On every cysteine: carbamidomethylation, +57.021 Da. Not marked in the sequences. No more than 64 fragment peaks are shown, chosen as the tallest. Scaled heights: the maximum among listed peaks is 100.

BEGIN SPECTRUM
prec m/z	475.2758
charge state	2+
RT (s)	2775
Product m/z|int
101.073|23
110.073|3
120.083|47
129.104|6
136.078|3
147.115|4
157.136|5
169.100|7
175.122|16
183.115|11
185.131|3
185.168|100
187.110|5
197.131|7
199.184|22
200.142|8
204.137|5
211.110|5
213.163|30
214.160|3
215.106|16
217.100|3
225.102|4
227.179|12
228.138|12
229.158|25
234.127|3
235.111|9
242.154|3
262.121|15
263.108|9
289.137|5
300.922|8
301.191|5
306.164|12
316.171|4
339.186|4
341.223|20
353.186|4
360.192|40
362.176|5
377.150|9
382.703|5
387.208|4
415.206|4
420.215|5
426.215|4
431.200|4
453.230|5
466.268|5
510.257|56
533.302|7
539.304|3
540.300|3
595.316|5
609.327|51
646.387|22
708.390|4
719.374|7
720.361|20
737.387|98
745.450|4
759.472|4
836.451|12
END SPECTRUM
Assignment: LVQVGFMR
Est. probability: 99%
Lower-ranked matches: -
Modified residues: none
Chemical formula: C43H72N12O10S
Calculated monoisotopic mass: 948.5215 Da
Mass error: +16.3 ppm
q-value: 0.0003
Residues the ladder does not order: none
Fragment matches:
101.073	immonium Q
120.083	immonium F
175.122	y1+
185.168	a2+
200.142	int(VQ-CO)
213.163	b2+
228.138	int(VQ)
289.137	y2-NH3+
306.164	y2+
341.223	b3+
453.230	y3+
466.268	precursor-H2O++
510.257	y4+
609.327	y5+
720.361	y6-NH3+
737.387	y6+
836.451	y7+

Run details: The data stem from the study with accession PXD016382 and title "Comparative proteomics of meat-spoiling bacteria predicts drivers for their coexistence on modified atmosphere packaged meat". Conditions of this sample: material: bacterial cells; medium: meat simulation medium; time: exponential growth phase. Digest: trypsin. Fragment spectra were generated by HCD and measured on Q Exactive HF-X.